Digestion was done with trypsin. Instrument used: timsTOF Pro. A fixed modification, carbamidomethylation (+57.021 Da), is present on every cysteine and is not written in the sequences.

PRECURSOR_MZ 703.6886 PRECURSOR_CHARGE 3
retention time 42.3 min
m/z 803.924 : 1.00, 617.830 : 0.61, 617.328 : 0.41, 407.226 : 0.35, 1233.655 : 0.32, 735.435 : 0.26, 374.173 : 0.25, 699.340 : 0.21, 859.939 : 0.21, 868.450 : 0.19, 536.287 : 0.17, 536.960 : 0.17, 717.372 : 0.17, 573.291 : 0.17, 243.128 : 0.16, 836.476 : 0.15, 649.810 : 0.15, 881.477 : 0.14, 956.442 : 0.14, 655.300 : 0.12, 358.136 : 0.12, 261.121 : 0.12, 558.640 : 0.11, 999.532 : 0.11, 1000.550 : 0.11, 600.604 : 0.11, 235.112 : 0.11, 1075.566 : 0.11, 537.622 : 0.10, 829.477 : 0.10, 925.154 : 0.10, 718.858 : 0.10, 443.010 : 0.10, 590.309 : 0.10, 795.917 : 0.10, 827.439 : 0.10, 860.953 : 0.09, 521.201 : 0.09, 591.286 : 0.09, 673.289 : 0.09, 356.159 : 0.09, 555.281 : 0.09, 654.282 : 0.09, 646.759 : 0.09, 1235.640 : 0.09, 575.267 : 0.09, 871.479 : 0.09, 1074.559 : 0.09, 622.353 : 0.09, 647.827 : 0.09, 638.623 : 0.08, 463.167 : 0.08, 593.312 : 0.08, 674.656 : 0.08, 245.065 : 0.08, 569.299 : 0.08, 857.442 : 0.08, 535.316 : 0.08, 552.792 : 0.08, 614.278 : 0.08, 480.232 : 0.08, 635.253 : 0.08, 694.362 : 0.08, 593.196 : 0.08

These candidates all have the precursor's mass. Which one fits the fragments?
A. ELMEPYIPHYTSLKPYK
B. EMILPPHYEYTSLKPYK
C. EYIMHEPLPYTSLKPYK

Which one? A, ELMEPYIPHYTSLKPYK. Series b and y, matched ions: 10 for A, 7 for B and 5 for C.

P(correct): 99%
Explained peaks: 407.226 is y3, 535.316 is y4, 735.435 is y6, 836.476 is y7, 999.532 is y8, 1233.655 is y10, 617.328 is y10^2, 803.924 is y13^2, 868.450 is y14^2, 243.128 is b2, 374.173 is b3, 859.939 is y14-NH3^2, 356.159 is b3-H2O, 521.201 is int MEPY, 699.340 is int PHYTSL, 617.830 is y10^2 M+1